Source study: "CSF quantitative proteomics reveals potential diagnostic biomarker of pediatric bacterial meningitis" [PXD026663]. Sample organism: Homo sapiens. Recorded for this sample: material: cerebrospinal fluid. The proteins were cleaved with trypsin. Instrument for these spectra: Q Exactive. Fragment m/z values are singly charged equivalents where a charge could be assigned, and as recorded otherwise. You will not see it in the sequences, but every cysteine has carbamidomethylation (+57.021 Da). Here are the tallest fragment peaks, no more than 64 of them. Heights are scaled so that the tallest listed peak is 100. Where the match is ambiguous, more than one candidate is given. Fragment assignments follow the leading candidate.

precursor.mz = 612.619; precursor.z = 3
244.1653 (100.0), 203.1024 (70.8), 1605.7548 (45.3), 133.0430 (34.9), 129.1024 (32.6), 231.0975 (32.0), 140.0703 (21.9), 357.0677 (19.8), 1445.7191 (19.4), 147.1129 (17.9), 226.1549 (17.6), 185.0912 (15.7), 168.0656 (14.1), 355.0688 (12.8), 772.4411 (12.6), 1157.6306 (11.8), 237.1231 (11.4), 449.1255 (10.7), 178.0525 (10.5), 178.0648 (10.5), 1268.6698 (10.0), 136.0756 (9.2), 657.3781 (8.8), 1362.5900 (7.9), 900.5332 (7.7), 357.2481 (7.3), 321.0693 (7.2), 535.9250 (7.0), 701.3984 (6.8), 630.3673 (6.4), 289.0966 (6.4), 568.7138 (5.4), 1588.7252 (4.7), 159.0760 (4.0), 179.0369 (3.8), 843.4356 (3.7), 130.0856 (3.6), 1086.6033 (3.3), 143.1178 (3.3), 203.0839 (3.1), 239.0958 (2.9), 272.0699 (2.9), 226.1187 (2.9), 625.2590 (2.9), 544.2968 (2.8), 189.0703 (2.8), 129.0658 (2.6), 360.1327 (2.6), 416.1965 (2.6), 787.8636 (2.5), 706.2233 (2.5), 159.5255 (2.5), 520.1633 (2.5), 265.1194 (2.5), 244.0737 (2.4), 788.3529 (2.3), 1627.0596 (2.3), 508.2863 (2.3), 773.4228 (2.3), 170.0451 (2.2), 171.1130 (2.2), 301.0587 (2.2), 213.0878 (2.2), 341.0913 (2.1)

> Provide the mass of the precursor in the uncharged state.
Take the m/z, subtract 1.00728, multiply what remains by 3, and you get 1834.835 Da.

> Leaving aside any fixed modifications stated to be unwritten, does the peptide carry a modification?
Modifications to report: none.

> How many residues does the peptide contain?
16 residues.

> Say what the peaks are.
147.1129 (y1 +K); 244.1653 (y2 +P); 357.2481 (y3 +L); 630.3673 (y5 +CL); 701.3984 (y6 +A); 772.4411 (y7 +A); 900.5332 (y8 +K); 508.2863 (y9^2+ +D); 1086.6033 (y10 +A); 1157.6306 (y11 +A); 1445.7191 (y13 +CQ); 1605.7548 (y14 +C); 535.9250 (y14^3+); 231.0975 (b2 +TE); 129.1024 (y1-H2O); 130.0856 (y1-NH3); 226.1549 (y2-H2O); 1268.6698 (y12-NH3); 1588.7252 (y14-NH3); 213.0878 (b2-H2O); 203.1024 (a2); 289.0966 (int(CQ)); 321.0693 (int(CC)); 360.1327 (int(CQA)); 416.1965 (int(AACL)); 449.1255 (int(CCQ)); 520.1633 (int(CCQA)); 133.0430 (imm(C(cam)))

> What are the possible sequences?
TECCQAADKAACLLPK (99%)